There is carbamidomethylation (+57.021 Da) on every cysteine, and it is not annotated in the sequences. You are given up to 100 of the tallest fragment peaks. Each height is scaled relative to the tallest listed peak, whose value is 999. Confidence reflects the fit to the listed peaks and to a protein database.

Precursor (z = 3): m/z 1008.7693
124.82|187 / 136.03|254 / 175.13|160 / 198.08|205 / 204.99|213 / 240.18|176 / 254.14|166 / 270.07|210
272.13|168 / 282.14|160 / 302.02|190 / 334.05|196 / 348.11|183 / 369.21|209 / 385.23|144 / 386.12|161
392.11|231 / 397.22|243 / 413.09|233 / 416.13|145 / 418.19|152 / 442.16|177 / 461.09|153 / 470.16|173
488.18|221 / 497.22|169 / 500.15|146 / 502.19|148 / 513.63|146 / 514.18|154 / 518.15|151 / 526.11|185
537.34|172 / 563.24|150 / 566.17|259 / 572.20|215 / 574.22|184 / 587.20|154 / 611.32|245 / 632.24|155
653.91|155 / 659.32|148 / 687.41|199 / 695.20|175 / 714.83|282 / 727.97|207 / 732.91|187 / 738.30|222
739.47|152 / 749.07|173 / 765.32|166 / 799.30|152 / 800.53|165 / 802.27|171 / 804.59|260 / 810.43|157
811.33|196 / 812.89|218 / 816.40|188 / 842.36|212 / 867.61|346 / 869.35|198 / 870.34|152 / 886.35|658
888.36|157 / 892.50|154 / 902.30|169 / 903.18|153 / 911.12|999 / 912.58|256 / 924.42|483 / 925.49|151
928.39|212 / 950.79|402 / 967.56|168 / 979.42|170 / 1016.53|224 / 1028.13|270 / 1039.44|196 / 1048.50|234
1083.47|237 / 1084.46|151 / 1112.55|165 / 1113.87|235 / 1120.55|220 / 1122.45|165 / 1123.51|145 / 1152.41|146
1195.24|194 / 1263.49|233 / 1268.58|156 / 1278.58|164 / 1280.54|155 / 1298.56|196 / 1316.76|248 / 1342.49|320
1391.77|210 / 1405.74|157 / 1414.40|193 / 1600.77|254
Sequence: GM[+15.9949]EDGIDEGM[+15.9949]SAVTGQFDIDWGDYQKK
Reliability: 90%
Mods: oxidation on M2 and oxidation on M10
Calculated mass: 3023.2801 Da
Matched intensity: 15%
Backbone bonds with an ion: 9 of 26
Assigned peaks: 136.03 is imm Y | 204.99 is b2 | 334.05 is b3 | 385.23 is y3-H2O | 488.18 is b5-H2O | 566.17 is y4 | 732.91 is b15-H2O 2+ | 738.30 is y6 | 800.53 is y13 2+ | 902.30 is b9-H2O | 924.42 is y7 | 925.49 is y7 isotope | 979.42 is y17 2+ | 1039.44 is y8 | 1152.41 is y9

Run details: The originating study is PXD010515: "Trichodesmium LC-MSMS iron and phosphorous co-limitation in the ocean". Organism(s): Trichodesmium erythraeum IMS101. Protease: trypsin. Measured on Orbitrap Fusion. Fragments were measured at unit resolution, so match them within 0.5 m/z.